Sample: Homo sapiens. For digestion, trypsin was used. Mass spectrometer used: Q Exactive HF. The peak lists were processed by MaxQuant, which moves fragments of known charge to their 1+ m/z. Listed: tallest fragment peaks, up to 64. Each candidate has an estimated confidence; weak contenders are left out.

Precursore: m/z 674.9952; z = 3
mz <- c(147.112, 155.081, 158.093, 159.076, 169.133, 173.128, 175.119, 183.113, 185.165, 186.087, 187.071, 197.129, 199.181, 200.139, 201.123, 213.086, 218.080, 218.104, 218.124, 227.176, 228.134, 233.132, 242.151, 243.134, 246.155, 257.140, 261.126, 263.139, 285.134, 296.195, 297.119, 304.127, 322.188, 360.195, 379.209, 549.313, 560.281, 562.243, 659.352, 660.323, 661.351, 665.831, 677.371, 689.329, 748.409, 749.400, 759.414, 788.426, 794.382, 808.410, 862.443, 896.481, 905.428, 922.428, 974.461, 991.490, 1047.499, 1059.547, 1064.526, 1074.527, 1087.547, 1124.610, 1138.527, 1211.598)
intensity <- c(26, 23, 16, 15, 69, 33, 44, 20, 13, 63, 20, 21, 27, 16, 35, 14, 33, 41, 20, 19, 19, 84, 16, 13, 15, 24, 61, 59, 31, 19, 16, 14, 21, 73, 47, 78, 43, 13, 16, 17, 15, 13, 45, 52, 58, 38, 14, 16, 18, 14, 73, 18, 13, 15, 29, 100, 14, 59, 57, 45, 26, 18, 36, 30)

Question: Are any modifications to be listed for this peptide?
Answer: Yes, report oxidation on M1 and oxidation on M10.

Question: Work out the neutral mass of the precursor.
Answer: Taking the proton mass 1.00728 off the m/z and then multiplying by 3 gives 2021.964 Da.

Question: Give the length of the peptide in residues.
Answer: 19 residues.

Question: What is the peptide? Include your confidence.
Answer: M(+15.99)LVSGQGPVM(+15.99)ENAQGLGFR - 99%

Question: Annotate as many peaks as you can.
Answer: 991.490: y9, 233.132: a2, 549.313: y5, 862.443: y8, 360.195: b3, 261.126: b2, 748.409: y7, 689.329: b7, 379.209: y3, 1074.527: y10-CH4SO, 677.371: y6, 175.119: y1, 1138.527: y10, 974.461: y9-NH3, 197.129: b2-CH4SO, 322.188: y2, 296.195: b3-CH4SO, 228.134: int(GLG), 158.093: y1-NH3